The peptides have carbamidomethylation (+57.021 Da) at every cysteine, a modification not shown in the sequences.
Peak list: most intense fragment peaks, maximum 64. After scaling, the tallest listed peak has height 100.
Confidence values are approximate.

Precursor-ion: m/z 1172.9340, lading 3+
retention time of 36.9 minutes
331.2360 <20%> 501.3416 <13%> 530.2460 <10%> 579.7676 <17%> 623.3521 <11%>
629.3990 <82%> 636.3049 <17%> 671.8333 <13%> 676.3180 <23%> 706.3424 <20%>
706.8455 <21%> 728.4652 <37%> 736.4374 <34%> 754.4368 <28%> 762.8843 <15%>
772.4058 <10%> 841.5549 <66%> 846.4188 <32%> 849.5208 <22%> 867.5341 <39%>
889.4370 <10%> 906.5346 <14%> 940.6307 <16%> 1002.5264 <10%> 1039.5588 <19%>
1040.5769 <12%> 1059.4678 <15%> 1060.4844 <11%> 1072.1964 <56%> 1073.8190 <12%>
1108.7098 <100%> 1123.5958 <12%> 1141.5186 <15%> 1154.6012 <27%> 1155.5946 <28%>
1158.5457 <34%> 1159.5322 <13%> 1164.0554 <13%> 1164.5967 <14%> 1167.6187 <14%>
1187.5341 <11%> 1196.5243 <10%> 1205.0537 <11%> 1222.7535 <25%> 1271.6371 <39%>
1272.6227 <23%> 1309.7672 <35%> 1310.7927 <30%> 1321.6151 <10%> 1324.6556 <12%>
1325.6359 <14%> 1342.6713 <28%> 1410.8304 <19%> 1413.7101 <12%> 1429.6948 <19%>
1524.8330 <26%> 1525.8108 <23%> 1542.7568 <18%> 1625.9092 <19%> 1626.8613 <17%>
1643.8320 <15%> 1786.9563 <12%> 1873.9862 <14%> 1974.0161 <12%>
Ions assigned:
ion	m/z
y3 +LAK	331.2360
y5 +GI	501.3416
y7 +GA	629.3990
y8 +V	728.4652
y9 +L	841.5549
y10 +V	940.6307
y12 +PA	1108.7098
y13 +N	1222.7535
y14 +S	1309.7672
y15 +T	1410.8304
y18 +CTN(+0.98)	1786.9563
y19 +S	1873.9862
y23²⁺	1123.5958
b10	1059.4678
b10²⁺	530.2460
b11 +V	1158.5457
b11²⁺	579.7676
b12 +I	1271.6371
b12²⁺	636.3049
b13 +A	1342.6713
b13²⁺	671.8333
b14 +S	1429.6948
b15 +I	1542.7568
b16 +T	1643.8320
b23²⁺	1205.0537
y16-H2O²⁺	754.4368
b11-NH3	1141.5186
b13-H2O	1324.6556
b13-NH3	1325.6359
b14-H2O²⁺	706.3424
b14-NH3²⁺	706.8455
b15-H2O²⁺	762.8843
b23-NH3²⁺	1196.5243
Peptide: QSYQMGHGAVVIASITSCTN(+0.98)TSNPAVLVGAGILAK
Chance of being right: 90%
Runners-up: -
Modifications: deamidation on N20
Theoretical neutral mass: 3515.7752 Da
Mass error: +1.4 ppm
Explained intensity: 58%
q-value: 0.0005
Protein: Aconitate hydratase (BHS09_06725, A0AAE6KQZ1)
Taxon: Myxococcus xanthus
Observed mass: 3515.780 Da
Order not shown by the fragments: Q1-V10, C18-N20, P24-A25, G29-A30, G31-I32, L33-K35

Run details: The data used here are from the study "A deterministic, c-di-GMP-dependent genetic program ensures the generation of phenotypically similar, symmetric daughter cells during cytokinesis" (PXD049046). The sample was taken from Myxococcus xanthus. Sample details: material: cells; treatment: biotin 100 µM and cephalexin 35 µg/ml; time: 4 h; medium: 1% CTT liquid medium; extract: streptavidin enrichment of biotinylated proteins, on-bead tryptic digest. Enzymatic digestion was performed using trypsin. Acquired on Orbitrap Exploris 480 with HCD.